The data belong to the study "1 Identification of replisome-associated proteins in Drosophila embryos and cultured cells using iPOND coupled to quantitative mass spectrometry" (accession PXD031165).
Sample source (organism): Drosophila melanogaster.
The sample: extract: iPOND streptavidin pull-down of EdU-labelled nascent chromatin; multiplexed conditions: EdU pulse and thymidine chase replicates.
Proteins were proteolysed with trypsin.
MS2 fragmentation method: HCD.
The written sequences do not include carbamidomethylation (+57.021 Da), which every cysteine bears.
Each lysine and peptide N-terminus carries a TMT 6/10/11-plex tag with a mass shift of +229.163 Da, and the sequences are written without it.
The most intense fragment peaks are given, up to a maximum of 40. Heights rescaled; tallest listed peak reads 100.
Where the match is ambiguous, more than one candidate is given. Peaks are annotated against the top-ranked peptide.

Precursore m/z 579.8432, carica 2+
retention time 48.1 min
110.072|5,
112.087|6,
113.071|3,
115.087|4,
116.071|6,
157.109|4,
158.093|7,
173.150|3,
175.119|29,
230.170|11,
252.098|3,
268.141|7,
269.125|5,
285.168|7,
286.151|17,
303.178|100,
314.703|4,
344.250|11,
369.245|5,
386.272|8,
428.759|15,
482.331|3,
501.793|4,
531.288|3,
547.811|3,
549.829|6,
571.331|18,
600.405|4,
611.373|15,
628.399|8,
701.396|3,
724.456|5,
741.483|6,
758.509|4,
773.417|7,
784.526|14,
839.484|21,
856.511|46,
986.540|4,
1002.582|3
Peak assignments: 112.09 [immonium R-NH3]; 157.11 [y(1)-H2O]; 158.09 [y(1)-NH3]; 175.12 [y(1)]; 230.17 [intact tag]; 285.17 [y(2)-H2O]; 286.15 [y(2)-NH3]; 303.18 [y(2)]; 386.27 [b(1)]; 428.76 [b(5)^2]; 482.33 [b(2)-NH3]; 531.29 [y(4)]; 571.33 [parent-NH3^2]; 600.41 [a(3)]; 611.37 [b(3)-NH3]; 628.40 [b(3)]; 724.46 [b(4)-NH3]; 741.48 [b(4)]; 773.42 [y(6)]; 839.48 [b(5)-NH3]; 856.51 [b(5)]
Call: RLELDQR (confident)
Modifications: only the fixed ones | Calculated mass: 1157.6720 Da | Precursor error: -0.1 ppm | Intensity explained: 78% | Bond coverage: 5 of 6 | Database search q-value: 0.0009 | Protein: Glucosidase 2 subunit beta (GCS2beta, Q9VJD1) | Measured neutral mass: 1157.672 Da